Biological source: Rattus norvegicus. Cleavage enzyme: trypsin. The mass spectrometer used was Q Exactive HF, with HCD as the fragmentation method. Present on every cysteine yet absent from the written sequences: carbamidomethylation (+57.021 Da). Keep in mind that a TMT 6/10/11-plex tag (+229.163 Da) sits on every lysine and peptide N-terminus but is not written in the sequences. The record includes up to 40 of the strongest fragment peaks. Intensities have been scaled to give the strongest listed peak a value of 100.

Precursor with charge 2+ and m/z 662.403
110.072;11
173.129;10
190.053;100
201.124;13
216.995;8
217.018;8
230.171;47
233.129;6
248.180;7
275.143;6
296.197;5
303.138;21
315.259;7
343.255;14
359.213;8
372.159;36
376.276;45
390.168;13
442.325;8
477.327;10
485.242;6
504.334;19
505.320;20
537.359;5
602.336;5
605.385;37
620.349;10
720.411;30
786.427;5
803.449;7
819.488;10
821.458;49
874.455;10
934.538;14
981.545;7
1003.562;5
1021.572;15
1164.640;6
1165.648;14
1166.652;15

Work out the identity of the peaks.
y1 at 376.28, y2 at 505.32, y3 at 620.35, y6 at 981.55, b1 at 343.26, b2 at 442.33, b3 at 605.39, b5 at 819.49, y3-H2O at 602.34, a1 at 315.26, intact tag at 230.17

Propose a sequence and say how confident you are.
IVYVN(deam)EK (prob. 0.99)